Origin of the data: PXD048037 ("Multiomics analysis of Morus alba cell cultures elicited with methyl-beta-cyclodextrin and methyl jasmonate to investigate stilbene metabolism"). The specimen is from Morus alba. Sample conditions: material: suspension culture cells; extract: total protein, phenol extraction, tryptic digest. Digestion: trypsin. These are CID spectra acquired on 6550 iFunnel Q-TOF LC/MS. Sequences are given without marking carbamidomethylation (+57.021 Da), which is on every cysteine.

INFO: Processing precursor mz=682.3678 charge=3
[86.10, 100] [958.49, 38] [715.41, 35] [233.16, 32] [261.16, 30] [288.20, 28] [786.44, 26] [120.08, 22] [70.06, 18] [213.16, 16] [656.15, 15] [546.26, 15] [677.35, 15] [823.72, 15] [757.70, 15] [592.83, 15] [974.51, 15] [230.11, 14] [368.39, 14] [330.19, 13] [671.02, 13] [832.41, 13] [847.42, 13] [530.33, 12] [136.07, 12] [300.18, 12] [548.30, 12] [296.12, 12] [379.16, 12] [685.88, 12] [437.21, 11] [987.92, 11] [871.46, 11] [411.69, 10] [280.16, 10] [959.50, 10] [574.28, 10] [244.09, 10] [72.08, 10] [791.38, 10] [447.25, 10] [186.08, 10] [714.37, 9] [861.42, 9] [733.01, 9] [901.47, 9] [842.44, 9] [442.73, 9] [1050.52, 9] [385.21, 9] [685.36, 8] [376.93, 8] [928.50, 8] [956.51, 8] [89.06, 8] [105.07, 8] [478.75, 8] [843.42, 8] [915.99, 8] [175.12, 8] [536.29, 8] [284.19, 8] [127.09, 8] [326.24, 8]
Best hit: FLSVTEPSLLGDAGQLEIR
How sure: high, 99%
Could also be: none close
Mods: none; Formula: C91H149N23O30; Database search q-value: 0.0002; Protein: Endoplasmin-like protein (L484_026500, W9QZ15); Observed mass: 2044.082 Da; Stretches of unproven order: F1-L2, S3-V4, P7-S8, G14-Q15, L16-E17
Peak annotations: 86.10: imm L/I, 958.49: y9, 715.41: y6, 233.16: a2, 261.16: b2, 288.20: y2, 786.44: y7, 120.08: imm F, 70.06: imm P, 677.35: b6, 592.83: y11²⁺, 974.51: b9, 530.33: y4, 548.30: b5, 244.09: int. GDA, 72.08: imm V, 447.25: b4, 861.42: b8, 901.47: y8, 442.73: y8-NH3²⁺, 385.21: y7-NH3²⁺, 956.51: b9-H2O, 843.42: b8-H2O, 175.12: y1, 536.29: y10²⁺